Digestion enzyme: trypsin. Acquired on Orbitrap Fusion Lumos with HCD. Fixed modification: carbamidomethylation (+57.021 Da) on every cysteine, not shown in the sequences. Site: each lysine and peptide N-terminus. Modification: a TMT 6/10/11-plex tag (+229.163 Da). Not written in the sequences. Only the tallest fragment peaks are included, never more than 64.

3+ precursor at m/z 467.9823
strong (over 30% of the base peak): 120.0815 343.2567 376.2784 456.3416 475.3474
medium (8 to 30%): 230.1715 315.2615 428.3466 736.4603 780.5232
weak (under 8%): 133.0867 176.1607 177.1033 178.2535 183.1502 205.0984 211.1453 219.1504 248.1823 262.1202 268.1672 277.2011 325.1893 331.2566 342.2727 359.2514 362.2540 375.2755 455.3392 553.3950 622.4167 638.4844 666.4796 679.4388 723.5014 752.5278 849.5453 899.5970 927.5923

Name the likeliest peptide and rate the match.
  LIPLGGFVK [firm, 99%]

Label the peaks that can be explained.
y1 376.2784, y2 475.3474, y3 622.4167, y4 679.4388, y5 736.4603, y6 849.5453, b1 343.2567, b2 456.3416, b3 553.3950, b4 666.4796, b5 723.5014, b6 780.5232, b7 927.5923, y1-NH3 359.2514, a1 315.2615, a2 428.3466, a4 638.4844, a6 752.5278, a7 899.5970, int. GF-CO 177.1033, int. IP-CO 183.1502, int. GF 205.0984, int. IP 211.1453, int. GGF 262.1202, int. PLG 268.1672, int. PLGG 325.1893, immonium F 120.0815, tag ion 230.1715